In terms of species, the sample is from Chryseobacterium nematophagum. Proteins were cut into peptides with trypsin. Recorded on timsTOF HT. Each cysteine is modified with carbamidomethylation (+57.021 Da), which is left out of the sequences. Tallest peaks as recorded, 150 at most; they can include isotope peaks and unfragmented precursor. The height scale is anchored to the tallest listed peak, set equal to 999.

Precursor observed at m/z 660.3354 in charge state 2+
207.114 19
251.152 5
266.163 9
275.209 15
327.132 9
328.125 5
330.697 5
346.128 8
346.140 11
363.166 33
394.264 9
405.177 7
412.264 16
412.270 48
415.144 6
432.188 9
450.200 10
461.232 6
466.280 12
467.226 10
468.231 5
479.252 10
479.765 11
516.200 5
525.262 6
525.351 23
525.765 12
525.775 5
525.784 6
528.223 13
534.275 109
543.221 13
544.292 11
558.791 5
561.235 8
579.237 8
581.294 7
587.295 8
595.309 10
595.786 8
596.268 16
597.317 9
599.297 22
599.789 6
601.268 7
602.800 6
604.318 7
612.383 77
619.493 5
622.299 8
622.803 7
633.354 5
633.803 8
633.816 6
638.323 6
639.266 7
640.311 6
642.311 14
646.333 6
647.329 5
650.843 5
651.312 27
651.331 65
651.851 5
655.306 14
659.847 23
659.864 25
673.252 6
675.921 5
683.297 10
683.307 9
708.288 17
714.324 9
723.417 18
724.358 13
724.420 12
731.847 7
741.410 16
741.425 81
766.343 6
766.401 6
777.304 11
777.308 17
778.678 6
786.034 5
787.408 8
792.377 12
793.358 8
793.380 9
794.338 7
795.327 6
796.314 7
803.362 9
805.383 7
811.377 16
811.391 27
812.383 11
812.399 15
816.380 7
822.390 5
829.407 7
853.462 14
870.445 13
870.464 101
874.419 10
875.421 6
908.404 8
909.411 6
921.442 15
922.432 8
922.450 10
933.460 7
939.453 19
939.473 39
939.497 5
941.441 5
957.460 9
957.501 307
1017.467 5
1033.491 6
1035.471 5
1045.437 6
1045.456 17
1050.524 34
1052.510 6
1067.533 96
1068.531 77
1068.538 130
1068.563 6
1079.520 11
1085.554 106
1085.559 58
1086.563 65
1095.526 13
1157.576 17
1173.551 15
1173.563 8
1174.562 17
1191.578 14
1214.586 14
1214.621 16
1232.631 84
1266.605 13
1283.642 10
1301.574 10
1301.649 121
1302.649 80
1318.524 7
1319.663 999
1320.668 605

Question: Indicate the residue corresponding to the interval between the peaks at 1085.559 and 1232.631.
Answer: The interval measures 147.072 and matches phenylalanine (F), residue mass 147.068.

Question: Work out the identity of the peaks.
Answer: 275.209 y2 +KK; 412.264 y3 +H; 525.351 y4 +I; 612.383 y5 +S; 741.425 y6 +E; 870.464 y7 +E; 957.501 y8 +S; 479.252 y8^2; 1085.559 y9 +Q; 1232.631 y10 +F; 363.166 b3 +SFQ; 450.200 b4 +S; 579.237 b5 +E; 708.288 b6 +E; 908.404 b8 +SI; 1045.456 b9 +H; 1173.551 b10 +K; 723.417 y6-H2O; 939.497 y8-H2O; 1068.538 y9-NH3; 534.275 y9-H2O^2; 1214.621 y10-H2O; 346.140 b3-NH3; 432.188 b4-H2O; 561.235 b5-H2O; 777.304 b7-H2O; 207.114 a2; 1017.467 a9; 651.331 precursor-H2O^2; 1319.663 precursor; 251.152 int. IH; 266.163 int. HK; 466.280 int. SIHK; 467.226 int. ESIH; 468.231 int. ESIH+i; 724.420 y6-H2O+i; 909.411 b8+i; 1086.563 y9+i; 1174.562 b10+i; 1320.668 precursor+i

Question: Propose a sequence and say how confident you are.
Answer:
1) SFQSEESIHKK | 99%